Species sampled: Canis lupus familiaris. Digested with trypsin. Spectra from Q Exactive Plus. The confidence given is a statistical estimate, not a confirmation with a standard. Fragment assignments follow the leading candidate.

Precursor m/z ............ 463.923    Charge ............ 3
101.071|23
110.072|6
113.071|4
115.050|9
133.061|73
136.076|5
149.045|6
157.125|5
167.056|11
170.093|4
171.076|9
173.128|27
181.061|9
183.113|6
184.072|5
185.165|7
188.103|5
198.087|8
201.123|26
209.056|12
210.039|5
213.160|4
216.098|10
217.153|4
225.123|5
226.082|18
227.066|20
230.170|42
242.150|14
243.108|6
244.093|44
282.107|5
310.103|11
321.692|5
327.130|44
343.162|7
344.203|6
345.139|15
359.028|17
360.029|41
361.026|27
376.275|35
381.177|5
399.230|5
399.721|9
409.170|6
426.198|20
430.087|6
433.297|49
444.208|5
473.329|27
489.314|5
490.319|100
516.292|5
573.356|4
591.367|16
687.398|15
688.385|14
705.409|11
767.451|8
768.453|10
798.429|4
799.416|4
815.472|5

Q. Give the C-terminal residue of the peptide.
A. Residue: lysine (K).

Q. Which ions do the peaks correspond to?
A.
- y1 +K[+229.1629], 376.275
- y2 +G, 433.297
- y2²⁺, 217.153
- y3 +G, 490.319
- y4 +T, 591.367
- y5 +N, 705.409
- b2 +DQ, 244.093
- b3 +T, 345.139
- b4 +V, 444.208
- y4-H2O, 573.356
- y5-H2O, 687.398
- y5-NH3, 688.385
- y5-H2O²⁺, 344.203
- b2-H2O, 226.082
- b2-NH3, 227.066
- b3-H2O, 327.130
- b4-H2O, 426.198
- a2, 216.098
- int GG, 115.050
- int TV-CO, 173.128
- int TV-H2O, 183.113
- int VL-CO, 185.165
- int TV, 201.123
- int VL, 213.160
- int LQ, 242.150
- int QN, 243.108
- imm. Q, 101.071
- tag ion, 230.170

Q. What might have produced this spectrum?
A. {"DQTVLQNTGGK[+229.1629]": 0.99}

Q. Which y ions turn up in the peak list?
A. y1, y2, y3, y4 and y5.